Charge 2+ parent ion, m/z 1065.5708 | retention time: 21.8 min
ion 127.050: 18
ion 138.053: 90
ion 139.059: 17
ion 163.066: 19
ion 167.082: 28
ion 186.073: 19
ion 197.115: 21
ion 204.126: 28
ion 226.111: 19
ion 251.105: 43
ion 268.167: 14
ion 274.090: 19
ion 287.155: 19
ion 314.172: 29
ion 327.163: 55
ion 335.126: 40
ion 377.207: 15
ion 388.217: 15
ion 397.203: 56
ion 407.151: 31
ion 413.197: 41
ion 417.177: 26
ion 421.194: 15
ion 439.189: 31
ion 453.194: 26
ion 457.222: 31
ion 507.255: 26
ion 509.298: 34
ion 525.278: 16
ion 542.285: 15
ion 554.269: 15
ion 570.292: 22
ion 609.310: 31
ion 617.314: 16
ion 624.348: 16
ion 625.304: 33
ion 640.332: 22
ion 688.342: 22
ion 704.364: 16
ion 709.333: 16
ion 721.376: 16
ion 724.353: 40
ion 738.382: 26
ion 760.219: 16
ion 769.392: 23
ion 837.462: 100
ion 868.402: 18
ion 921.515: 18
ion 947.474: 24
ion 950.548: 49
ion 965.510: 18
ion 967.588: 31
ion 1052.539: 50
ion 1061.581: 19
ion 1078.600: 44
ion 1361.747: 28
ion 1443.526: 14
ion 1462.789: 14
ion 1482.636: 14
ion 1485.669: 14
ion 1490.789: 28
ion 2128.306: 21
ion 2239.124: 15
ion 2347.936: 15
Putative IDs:
#1 LPGSSQPAVLQPSVEPTQPTP (90%)
Modifications: none; Molecular formula: C94H152N24O32; Calculated mass: 2129.1004 Da; Error: +12.5 ppm; Measured neutral mass: 2129.127 Da
Annotation: b9+ 837.462, int(PTQ) 327.163, y10+ 1052.539, b10+ 950.548, b11+ 1078.600, y3+ 314.172, b15+ 1490.789, b14+ 1361.747, b8+ 738.382, y7+ 769.392, y6+ 640.332, b6+ 570.292, b11-NH3+ 1061.581, y5-H2O+ 525.278, b3+ 268.167, a15+ 1462.789

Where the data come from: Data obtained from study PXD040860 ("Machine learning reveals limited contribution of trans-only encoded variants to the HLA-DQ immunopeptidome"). Origin (species): Homo sapiens. Experimental condition: run type: fraction series; strain: IHW09013; material: HLA-homozygous B lymphoblastoid cells; medium: RPMI with 15% fetal bovine serum and sodium pyruvate; extract: HLA-DQ-bound peptides (SPVL3 antibody affinity eluate); fraction: RP-HPLC fraction 20. No protease step here; the peptides were measured undigested. The measurements were made on TripleTOF 5600.